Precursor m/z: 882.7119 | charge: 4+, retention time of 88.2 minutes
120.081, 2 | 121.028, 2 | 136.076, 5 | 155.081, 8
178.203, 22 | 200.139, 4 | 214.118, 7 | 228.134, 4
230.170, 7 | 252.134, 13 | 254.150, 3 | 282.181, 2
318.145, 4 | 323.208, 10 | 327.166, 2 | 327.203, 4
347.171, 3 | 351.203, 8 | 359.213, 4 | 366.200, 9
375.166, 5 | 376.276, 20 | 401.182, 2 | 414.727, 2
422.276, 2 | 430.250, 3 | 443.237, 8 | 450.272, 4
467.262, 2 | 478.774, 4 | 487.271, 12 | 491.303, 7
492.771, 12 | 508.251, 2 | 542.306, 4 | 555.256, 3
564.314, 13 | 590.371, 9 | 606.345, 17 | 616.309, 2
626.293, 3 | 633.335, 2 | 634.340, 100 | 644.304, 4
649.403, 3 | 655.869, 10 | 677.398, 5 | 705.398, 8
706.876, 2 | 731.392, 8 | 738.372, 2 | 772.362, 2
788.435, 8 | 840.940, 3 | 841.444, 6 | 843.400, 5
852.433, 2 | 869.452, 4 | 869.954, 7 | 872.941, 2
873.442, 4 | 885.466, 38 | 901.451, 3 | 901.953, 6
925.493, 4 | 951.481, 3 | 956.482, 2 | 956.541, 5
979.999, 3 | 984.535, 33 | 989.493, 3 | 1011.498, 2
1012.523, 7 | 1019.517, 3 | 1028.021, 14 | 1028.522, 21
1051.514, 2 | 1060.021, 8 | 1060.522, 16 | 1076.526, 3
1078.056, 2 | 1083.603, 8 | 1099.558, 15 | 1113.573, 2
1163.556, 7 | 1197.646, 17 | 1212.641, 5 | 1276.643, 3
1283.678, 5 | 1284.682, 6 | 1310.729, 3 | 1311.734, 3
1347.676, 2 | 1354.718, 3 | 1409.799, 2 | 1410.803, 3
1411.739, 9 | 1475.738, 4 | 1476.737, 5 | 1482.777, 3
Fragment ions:
* 376.276 = y1
* 491.303 = y2
* 590.371 = y3
* 705.398 = y4
* 852.433 = y5
* 989.493 = y6
* 1076.526 = y7
* 1163.556 = y8
* 1276.643 = y9
* 1347.676 = y10
* 1475.738 = y12
* 738.372 = y12++
* 872.941 = y15++
* 901.451 = y16++
* 1011.498 = y18++
* 1060.021 = y19++
* 359.213 = b1
* 430.250 = b2
* 487.271 = b3
* 634.340 = b4
* 731.392 = b5
* 885.466 = b7
* 984.535 = b8
* 1083.603 = b9
* 1197.646 = b10
* 1310.729 = b11
* 1409.799 = b12
* 788.435 = y5-CH4SO
* 925.493 = y6-CH4SO
* 1012.523 = y7-CH4SO
* 1099.558 = y8-CH4SO
* 1212.641 = y9-CH4SO
* 1283.678 = y10-CH4SO
* 1354.718 = y11-CH4SO
* 1411.739 = y12-CH4SO
* 1482.777 = y13-CH4SO
* 840.940 = y15-CH4SO++
* 869.452 = y16-CH4SO++
* 1028.021 = y19-CH4SO++
* 1051.514 = y19-NH3++
* 606.345 = a4
* 956.541 = a8
* 155.081 = internal-PG
* 200.139 = internal-NI-CO
* 214.118 = internal-VN
* 228.134 = internal-NI
* 252.134 = internal-PPG
* 254.150 = internal-PGV
* 318.145 = internal-PGY
* 327.166 = internal-GPTA
* 327.203 = internal-VNI
* 351.203 = internal-PPGV
* 375.166 = internal-PGYG
* 450.272 = internal-PPGVV
* 467.262 = internal-PGVVN
* 564.314 = internal-PPGVVN
* 120.081 = imm(F)
* 136.076 = imm(Y)
* 230.170 = intact tag
* 841.444 = y15-CH4SO++ 13C
* 869.954 = y16-CH4SO++ 13C
* 873.442 = y15++ 13C
* 901.953 = y16++ 13C
* 1028.522 = y19-CH4SO++ 13C
* 1060.522 = y19++ 13C
* 1284.682 = y10-CH4SO 13C
* 1311.734 = b11 13C
* 1410.803 = b12 13C
* 1476.737 = y12 13C
Possible peptides:
1) [+229.1629]-EAGFPPGVVNIVPGYGPTAGAAISSHM[+15.9949]DVDK[+229.1629]: near certain, 99%
Molecular formula: C152[13C]8H249N37[15N]2O48S; Calculated mass: 3526.8172 Da; Source protein: Aldehyde dehydrogenase 1A1 (Aldh1a1, P24549); Location: 211-241; Protein's organism: Mus musculus; Order not shown by the fragments: P6-G7, G14-Y15, P17-A19, G20-A21

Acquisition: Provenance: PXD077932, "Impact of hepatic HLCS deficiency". Sample origin: Mus musculus. Enzymatic digestion was performed using trypsin. Fragmentation: HCD; instrument: Orbitrap Fusion Lumos.